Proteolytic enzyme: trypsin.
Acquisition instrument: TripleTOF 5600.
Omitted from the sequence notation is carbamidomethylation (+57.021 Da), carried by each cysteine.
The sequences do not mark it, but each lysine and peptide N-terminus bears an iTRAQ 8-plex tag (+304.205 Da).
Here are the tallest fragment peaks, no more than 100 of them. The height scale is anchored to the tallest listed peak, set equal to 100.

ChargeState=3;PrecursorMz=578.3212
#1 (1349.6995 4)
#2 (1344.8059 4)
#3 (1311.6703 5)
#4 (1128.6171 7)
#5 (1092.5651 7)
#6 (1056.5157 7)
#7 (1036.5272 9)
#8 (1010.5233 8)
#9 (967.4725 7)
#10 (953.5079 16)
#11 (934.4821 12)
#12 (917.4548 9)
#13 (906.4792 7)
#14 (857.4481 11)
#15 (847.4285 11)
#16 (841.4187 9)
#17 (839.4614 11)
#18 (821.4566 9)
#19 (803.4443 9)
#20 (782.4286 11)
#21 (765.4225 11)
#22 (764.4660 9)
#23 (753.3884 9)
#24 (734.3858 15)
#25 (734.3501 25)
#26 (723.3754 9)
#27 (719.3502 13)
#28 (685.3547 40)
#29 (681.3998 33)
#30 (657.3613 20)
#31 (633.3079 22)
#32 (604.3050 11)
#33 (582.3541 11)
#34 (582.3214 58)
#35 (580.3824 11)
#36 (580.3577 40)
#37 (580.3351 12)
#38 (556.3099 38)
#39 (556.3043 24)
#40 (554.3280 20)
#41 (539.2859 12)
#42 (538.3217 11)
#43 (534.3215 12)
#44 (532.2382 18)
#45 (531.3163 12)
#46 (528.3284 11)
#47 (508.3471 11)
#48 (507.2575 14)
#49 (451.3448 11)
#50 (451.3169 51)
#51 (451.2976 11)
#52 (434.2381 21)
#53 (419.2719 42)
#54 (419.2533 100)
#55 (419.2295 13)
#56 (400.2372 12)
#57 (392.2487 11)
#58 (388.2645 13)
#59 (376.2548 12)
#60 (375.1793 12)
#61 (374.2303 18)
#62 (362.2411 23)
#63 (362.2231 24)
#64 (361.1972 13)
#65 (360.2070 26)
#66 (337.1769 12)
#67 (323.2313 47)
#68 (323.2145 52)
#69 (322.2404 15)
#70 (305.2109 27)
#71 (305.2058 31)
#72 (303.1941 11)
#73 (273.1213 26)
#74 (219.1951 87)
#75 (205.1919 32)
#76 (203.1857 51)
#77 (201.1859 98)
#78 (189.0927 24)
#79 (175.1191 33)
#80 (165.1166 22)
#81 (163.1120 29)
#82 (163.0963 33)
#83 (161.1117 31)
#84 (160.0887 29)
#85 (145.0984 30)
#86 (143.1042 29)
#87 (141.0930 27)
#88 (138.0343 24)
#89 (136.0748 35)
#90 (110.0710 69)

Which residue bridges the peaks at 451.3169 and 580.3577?
It works out to 129.0408, which fits glutamate (E) (residue mass 129.0426).

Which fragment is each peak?
m/z 451.3169: y(1) +K
m/z 580.3577: y(2) +E
m/z 419.2533: b(1) +N
m/z 582.3214: b(2) +Y
m/z 681.3998: b(3) +V
m/z 782.4286: b(4) +T
m/z 839.4614: b(5) +G
m/z 953.5079: b(6) +N
m/z 765.4225: b(4)-NH3
m/z 821.4566: b(5)-H2O
m/z 1036.5272: b(7)-H2O
m/z 554.3280: a(2)
m/z 273.1213: internal-TGN
m/z 136.0748: Imm-Y
m/z 305.2109: whole tag

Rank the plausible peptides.
1. NYVTGNTVEK, 0.90